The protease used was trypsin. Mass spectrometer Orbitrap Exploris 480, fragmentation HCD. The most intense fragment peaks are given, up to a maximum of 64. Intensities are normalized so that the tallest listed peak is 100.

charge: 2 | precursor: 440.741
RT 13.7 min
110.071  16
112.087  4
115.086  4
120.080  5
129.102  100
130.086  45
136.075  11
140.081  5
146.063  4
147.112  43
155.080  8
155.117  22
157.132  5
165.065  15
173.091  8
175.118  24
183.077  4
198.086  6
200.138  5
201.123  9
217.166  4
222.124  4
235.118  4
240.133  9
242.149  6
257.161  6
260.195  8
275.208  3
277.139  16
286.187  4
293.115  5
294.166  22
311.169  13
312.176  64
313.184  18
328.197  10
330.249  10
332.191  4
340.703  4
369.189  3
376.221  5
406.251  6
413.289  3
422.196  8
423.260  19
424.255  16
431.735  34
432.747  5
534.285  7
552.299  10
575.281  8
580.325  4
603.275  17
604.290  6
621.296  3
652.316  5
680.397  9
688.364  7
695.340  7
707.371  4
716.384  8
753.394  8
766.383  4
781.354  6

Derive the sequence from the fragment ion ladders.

The precursor at m/z 440.741 with charge 2+ has a neutral mass of 879.467 Da.

y series read C-terminus first; origin at water plus a proton (19.018):
y1 147.112: +128.094 = K
y2 260.195: +113.083 = L/I
y3 423.260: +163.065 = Y
y4 552.299: +129.039 = E
y5 680.397: +128.098 = K
Remaining mass between the last y ion and MH+: 200.08 = maybe A + E, or C + P; order not shown

Putting the steps together: {200.08}KEYLK. This is not a full sequence. Any L could be I.

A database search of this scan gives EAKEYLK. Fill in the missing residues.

Gap 200.08 -> EA (200.080)
Whole peptide: calculated 879.470 Da, measured 879.467.

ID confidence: 0.99
Fragment assignments: 129.102 = y1-H2O, 130.086 = y1-NH3, 136.075 = Imm-Y, 147.112 = y1, 173.091 = a2, 183.077 = b2-H2O, 260.195 = y2, 311.169 = b3-H2O, 332.191 = y5-NH3 2+, 340.703 = y5 2+, 376.221 = y6 2+, 423.260 = y3, 431.735 = parent-H2O 2+, 534.285 = y4-H2O, 552.299 = y4, 603.275 = b5-H2O, 621.296 = b5, 680.397 = y5